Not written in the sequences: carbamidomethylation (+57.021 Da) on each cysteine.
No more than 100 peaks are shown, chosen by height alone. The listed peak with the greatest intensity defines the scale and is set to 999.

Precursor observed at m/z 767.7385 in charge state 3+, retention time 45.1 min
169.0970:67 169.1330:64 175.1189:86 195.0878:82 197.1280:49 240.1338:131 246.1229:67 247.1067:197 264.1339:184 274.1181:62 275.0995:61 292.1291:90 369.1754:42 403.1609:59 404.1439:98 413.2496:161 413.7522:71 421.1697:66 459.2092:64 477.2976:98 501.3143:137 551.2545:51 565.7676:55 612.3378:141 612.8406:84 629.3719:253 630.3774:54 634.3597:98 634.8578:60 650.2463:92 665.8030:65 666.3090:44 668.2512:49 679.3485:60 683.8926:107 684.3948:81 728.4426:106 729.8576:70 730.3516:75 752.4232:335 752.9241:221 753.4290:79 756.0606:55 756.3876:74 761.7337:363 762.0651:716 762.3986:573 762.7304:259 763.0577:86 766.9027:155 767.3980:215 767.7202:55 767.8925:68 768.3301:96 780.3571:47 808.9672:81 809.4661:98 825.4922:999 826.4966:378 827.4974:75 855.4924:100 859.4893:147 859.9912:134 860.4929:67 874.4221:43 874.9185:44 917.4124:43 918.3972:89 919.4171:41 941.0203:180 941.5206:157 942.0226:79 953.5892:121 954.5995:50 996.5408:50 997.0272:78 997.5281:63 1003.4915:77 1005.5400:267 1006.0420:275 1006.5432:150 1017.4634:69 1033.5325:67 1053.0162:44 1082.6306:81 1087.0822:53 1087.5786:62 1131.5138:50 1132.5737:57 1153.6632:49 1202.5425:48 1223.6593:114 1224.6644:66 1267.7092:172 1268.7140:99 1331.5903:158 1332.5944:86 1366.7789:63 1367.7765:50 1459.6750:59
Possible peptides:
1. QYEYTIHVNAEKPVQGAVVR: near certain, 99%
Modified residues: none
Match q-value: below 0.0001
Precursor neutral mass: 2300.194 Da
Labelled peaks: 169.1330 [PV-CO internal], 175.1189 [y(1)], 197.1280 [PV internal], 264.1339 [a(2)], 274.1181 [b(2)-H2O], 275.0995 [b(2)-NH3], 292.1291 [b(2)], 403.1609 [b(3)-H2O], 404.1439 [b(3)-NH3], 413.2496 [y(8)²⁺], 413.7522 [y(8)²⁺ isotope], 421.1697 [b(3)], 459.2092 [b(7)-H2O²⁺], 477.2976 [y(9)²⁺], 501.3143 [y(5)], 565.7676 [b(9)-H2O²⁺], 629.3719 [y(6)], 630.3774 [y(6) isotope], 634.3597 [y(12)²⁺], 634.8578 [y(12)²⁺ isotope], 665.8030 [b(11)-H2O²⁺], 666.3090 [b(11)-H2O²⁺ isotope], 668.2512 [b(5)-NH3], 683.8926 [y(13)²⁺], 684.3948 [y(13)²⁺ isotope], 728.4426 [y(7)], 729.8576 [b(12)-H2O²⁺], 730.3516 [b(12)-NH3²⁺], 752.4232 [y(14)²⁺], 752.9241 [y(14)²⁺ isotope], 753.4290 [y(14)²⁺ 2nd isotope], 761.7337 [prec-H2O³⁺], 762.0651 [prec-NH3³⁺], 762.3986 [prec-NH3³⁺ isotope], 762.7304 [prec-NH3³⁺ 2nd isotope], 780.3571 [b(6)-H2O], 808.9672 [y(15)²⁺], 809.4661 [y(15)²⁺ isotope], 825.4922 [y(8)], 826.4966 [y(8) isotope], 827.4974 [y(8) 2nd isotope], 859.4893 [y(16)²⁺], 859.9912 [y(16)²⁺ isotope], 860.4929 [y(16)²⁺ 2nd isotope], 917.4124 [b(7)-H2O], 918.3972 [b(7)-NH3], 941.0203 [y(17)²⁺], 941.5206 [y(17)²⁺ isotope], 942.0226 [y(17)²⁺ 2nd isotope], 953.5892 [y(9)], 954.5995 [y(9) isotope], 996.5408 [y(18)-H2O²⁺], 997.0272 [y(18)-NH3²⁺], 997.5281 [y(18)-NH3²⁺ isotope], 1005.5400 [y(18)²⁺], 1006.0420 [y(18)²⁺ isotope], 1006.5432 [y(18)²⁺ 2nd isotope], 1017.4634 [b(8)-NH3], 1082.6306 [y(10)], 1087.0822 [y(19)²⁺], 1087.5786 [y(19)²⁺ isotope], 1131.5138 [b(9)-NH3], 1153.6632 [y(11)], 1202.5425 [b(10)-NH3], 1267.7092 [y(12)], 1268.7140 [y(12) isotope], 1331.5903 [b(11)-NH3], 1332.5944 [b(11)-NH3 isotope], 1366.7789 [y(13)], 1367.7765 [y(13) isotope], 1459.6750 [b(12)-NH3]

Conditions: The sample under study is from Nasonia vitripennis. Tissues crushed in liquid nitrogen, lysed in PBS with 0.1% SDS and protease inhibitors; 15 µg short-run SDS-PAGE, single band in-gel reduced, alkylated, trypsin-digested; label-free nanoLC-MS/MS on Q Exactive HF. The peptides come from proteins digested with trypsin. MS used: Q Exactive HF.